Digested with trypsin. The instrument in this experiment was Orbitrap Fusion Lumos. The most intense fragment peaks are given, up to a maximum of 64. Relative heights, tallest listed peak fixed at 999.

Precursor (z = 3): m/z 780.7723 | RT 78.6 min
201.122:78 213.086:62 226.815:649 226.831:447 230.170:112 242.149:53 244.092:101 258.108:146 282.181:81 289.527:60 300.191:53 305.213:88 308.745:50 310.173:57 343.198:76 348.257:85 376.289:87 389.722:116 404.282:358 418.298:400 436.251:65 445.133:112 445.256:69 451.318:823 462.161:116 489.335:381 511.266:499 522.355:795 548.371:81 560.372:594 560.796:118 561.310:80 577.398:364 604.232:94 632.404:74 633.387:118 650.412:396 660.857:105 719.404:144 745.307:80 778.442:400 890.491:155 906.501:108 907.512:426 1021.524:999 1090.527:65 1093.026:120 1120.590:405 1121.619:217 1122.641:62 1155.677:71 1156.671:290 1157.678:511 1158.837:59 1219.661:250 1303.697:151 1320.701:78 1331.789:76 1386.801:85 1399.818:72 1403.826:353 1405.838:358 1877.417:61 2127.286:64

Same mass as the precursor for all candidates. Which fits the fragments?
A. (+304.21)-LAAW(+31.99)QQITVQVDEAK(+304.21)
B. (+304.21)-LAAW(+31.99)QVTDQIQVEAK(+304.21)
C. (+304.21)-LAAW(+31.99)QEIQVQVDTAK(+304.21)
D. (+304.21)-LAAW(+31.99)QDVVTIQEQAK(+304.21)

(+304.21)-LAAW(+31.99)QDVVTIQEQAK(+304.21), choice D.

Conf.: 90%
Peaks accounted for: 451.318: y1, 522.355: y2, 650.412: y3, 907.512: y5, 418.298: b1, 489.335: b2, 560.372: b3, 778.442: b4, 906.501: b5, 1021.524: b6, 1120.590: b7, 1219.661: b8, 1320.701: b9, 632.404: y3-18, 633.387: y3-17, 890.491: y5-17, 445.256: y5-18(2+), 201.122: int VT, 242.149: int IQ, 244.092: int QD, 258.108: int QE, 282.181: int VVT-18, 300.191: int VVT, 343.198: int TIQ, 462.161: int W(+31.99)QD, 305.213: intact tag